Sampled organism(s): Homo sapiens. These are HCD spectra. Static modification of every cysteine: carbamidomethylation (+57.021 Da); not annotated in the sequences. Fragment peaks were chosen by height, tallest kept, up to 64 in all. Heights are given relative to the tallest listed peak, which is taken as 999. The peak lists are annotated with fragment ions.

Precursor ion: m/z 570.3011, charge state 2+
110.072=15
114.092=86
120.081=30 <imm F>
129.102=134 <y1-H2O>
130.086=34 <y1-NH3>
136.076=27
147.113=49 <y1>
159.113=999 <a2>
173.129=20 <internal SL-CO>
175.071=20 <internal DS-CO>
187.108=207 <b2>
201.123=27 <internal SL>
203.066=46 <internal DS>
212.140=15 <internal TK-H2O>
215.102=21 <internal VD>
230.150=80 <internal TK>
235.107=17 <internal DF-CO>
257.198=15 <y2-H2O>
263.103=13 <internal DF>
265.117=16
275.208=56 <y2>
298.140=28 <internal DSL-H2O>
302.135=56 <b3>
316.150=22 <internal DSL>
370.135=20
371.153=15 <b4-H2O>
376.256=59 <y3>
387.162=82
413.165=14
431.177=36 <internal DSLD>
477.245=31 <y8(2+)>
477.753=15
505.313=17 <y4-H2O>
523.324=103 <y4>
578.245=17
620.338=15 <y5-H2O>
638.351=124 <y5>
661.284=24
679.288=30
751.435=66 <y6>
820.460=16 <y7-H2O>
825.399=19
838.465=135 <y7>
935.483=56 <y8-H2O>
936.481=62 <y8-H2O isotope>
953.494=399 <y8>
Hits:
- SVDSLDFTKK (high)
Elemental formula: C50H82N12O18; Precursor error: +0.6 ppm; Matched intensity: 89%